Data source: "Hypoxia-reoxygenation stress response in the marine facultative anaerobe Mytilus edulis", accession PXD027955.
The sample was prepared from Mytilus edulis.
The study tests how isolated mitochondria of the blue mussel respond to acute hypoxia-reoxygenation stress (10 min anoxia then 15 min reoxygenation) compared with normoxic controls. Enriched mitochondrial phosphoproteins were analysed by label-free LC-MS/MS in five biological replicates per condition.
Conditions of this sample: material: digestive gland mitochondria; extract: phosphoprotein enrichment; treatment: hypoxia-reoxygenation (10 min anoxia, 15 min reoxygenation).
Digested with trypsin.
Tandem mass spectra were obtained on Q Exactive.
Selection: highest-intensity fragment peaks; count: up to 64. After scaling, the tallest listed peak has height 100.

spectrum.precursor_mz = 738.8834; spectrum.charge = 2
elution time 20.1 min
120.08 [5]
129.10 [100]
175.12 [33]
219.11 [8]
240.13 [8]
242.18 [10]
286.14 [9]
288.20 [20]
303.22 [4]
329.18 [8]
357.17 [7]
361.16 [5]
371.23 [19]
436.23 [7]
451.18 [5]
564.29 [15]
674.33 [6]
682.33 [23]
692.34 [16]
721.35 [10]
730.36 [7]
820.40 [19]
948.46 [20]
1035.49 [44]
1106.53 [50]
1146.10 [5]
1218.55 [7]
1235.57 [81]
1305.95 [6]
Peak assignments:
175.12,y1 +R
436.23,y3 +FN
564.29,y4 +Q
692.34,y5 +Q
820.40,y6 +Q
948.46,y7 +Q
1035.49,y8 +S
1106.53,y9 +A
1235.57,y10 +E
682.33,y11 2+ +K
242.18,b2 +LK
371.23,b3 +E
329.18,b6 2+ +ASQ
1218.55,y10-NH3
730.36,prec-NH3 2+
120.08,imm. F
Peptide call: LKEASQQQQFNR (prob. 99%)
Modified residues: none
Elemental formula: C62H101N21O21
Calculated mass: 1475.7481 Da
Matched intensity: 65%
Cleavages seen: 10 of 11
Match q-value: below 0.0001
Protein's organism: Mytilus edulis
Order not shown by the fragments: F10-N11